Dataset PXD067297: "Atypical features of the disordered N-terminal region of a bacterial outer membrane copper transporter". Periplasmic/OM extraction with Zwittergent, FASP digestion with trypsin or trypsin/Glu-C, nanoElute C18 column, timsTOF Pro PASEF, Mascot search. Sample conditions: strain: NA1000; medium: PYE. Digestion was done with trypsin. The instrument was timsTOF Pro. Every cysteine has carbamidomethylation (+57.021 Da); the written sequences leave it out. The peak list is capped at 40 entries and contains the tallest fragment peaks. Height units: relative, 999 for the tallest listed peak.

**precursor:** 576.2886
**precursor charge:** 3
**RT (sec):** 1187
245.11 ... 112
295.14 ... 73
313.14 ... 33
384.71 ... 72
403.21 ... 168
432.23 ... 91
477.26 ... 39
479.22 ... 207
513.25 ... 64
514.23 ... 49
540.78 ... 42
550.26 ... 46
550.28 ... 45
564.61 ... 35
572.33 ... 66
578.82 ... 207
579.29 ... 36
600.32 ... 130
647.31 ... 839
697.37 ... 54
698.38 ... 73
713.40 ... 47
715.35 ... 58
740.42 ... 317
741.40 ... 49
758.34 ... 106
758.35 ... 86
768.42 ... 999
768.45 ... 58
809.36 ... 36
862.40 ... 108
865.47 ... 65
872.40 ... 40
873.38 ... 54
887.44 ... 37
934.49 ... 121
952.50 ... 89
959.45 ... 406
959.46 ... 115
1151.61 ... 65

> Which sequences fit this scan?
FQRPAPAPSQPAPHPE, 99%

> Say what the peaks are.
* 245.11 = y2
* 384.71 = b7^2
* 403.21 = int(PAPH)
* 432.23 = b3
* 479.22 = y4
* 540.78 = b10^2
* 550.26 = y5
* 572.33 = a5
* 600.32 = b5
* 647.31 = y6
* 697.37 = b6
* 740.42 = a7
* 758.35 = y7-17
* 768.42 = b7
* 862.40 = y8
* 865.47 = b8
* 934.49 = b9-18
* 952.50 = b9
* 959.46 = y9

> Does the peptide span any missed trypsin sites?
None were missed.

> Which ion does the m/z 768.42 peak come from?
Peak at m/z 768.42, assigned b7: the first 7 residues (FQRPAPA), charge 1+.

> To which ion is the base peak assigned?
The ion b7 gives the peak at m/z 768.42; it corresponds to the first 7 residues (FQRPAPA), charge 1+.

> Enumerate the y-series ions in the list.
y2, y4, y5, y6, y8 and y9.